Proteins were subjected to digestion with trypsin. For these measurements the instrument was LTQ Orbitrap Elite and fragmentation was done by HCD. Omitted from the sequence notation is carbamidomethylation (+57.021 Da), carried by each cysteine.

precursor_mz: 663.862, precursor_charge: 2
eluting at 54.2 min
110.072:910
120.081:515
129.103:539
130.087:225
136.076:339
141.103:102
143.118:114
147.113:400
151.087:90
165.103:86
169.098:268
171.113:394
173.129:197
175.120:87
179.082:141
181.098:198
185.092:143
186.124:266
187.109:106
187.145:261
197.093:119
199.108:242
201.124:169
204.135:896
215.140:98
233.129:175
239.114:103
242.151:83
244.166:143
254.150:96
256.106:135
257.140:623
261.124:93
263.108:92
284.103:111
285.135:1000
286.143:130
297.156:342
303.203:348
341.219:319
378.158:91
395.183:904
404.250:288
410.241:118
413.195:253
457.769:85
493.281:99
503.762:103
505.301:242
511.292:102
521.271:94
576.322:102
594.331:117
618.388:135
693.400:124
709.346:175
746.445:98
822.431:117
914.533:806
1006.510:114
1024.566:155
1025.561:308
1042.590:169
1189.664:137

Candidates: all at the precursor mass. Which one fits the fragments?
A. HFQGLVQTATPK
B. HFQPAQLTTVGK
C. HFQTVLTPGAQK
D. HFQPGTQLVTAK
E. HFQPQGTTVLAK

HFQPAQLTTVGK, listed as B. Matched b and y ions: 8 for A, 15 for B, 7 for C, 7 for D and 7 for E.

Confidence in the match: firm, 99%
Labelled peaks: y(1)+ (147.113) | y(2)+ (204.135) | y(3)+ (303.203) | y(4)+ (404.250) | y(5)+ (505.301) | y(6)+ (618.388) | y(7)+ (746.445) | y(9)+ (914.533) | y(9)++ (457.769) | y(10)+ (1042.590) | y(11)+ (1189.664) | b(2)+ (285.135) | b(3)+ (413.195) | b(6)+ (709.346) | b(7)+ (822.431) | y(1)-H2O+ (129.103) | y(1)-NH3+ (130.087) | y(2)-H2O+ (186.124) | y(2)-NH3+ (187.109) | y(10)-H2O+ (1024.566) | y(10)-NH3+ (1025.561) | b(3)-H2O+ (395.183) | b(9)-H2O+ (1006.510) | b(9)-H2O++ (503.762) | a(2)+ (257.140) | internal PA-CO (141.103) | internal PA (169.098) | internal TV-CO (173.129) | internal LT-CO (187.145) | internal TV (201.124) | internal LT (215.140) | internal QL (242.151) | internal QPA (297.156) | internal PAQL (410.241) | internal PAQLT (511.292) | H immonium (110.072) | F immonium (120.081)